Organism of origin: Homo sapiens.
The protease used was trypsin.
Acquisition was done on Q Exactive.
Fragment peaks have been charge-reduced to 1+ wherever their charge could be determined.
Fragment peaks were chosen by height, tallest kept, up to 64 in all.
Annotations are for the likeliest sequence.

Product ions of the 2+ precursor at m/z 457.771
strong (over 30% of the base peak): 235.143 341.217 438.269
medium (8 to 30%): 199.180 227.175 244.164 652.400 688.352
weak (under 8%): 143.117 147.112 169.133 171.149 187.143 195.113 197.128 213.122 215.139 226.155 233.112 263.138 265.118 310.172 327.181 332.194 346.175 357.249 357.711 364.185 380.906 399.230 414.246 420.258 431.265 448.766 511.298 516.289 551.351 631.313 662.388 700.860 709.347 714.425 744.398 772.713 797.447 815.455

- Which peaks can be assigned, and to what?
  y1 at 147.112; y2 at 244.164; y3 at 341.217; y4 at 438.269; y5 at 551.351; y6 at 652.400; y7 at 815.455; b2 at 263.138; b3 at 364.185; y2-H2O at 226.155; y4-H2O at 420.258; y7-H2O at 797.447; y7-H2O++ at 399.230; b3-H2O at 346.175; a2 at 235.143; precursor-H2O++ at 448.766; internal TI-CO at 187.143; internal PP at 195.113; internal TI-H2O at 197.128; internal TI at 215.139; internal YT at 265.118

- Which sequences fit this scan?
  VYTIPPPK
Confidence: 99%

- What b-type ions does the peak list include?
  b2 and b3.